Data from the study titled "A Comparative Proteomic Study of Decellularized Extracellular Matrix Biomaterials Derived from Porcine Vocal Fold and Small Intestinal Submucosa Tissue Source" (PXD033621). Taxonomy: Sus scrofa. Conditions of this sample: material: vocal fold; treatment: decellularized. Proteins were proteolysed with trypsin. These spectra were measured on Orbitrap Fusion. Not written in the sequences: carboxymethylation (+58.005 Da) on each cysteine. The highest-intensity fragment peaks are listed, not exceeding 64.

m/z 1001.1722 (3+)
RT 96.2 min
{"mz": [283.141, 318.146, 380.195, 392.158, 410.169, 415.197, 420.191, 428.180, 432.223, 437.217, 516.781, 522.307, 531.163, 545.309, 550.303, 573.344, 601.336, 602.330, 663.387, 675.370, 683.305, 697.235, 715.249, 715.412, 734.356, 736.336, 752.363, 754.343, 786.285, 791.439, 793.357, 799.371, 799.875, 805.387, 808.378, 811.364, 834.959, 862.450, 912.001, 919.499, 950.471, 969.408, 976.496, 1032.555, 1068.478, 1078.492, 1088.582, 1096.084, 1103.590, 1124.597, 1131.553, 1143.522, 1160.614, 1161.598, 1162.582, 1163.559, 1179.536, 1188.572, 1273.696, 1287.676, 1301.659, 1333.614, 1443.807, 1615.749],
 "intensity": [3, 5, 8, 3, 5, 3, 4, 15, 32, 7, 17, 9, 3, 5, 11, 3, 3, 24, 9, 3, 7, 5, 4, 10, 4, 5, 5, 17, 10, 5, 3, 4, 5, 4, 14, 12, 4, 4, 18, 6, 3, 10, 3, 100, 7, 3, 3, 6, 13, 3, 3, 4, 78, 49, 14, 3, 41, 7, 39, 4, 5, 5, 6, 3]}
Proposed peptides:
- GPSGEPGTAGPP(ox)GTPGPQGILGAP(ox)GFLGLP(ox)GSR (more likely than not, 70%)
Precursor neutral mass: 3000.495 Da
Ion assignments: 432.22 is y4, 545.31 is y5, 602.33 is y6, 715.41 is y7, 919.50 is y9, 1032.56 is y10, 516.78 is y10^2+, 1103.59 is y11, 1160.61 is y12, 1273.70 is y13, 1443.81 is y15, 834.96 is y17^2+, 912.00 is y19^2+, 1096.08 is y23^2+, 1124.60 is y24^2+, 1287.68 is y28^2+, 428.18 is b5, 683.31 is b8, 754.34 is b9, 811.36 is b10, 1078.49 is b13, 1179.54 is b14, 1333.61 is b16, 1615.75 is b19, 415.20 is y4-17, 410.17 is b5-18, 736.34 is b9-18, 793.36 is b10-18, 283.14 is int GPQ, 318.15 is int P(ox)GF, 380.20 is int PGPQ, 437.22 is int PGPQG, 550.30 is int PGPQGI, 601.34 is int P(ox)GFLGL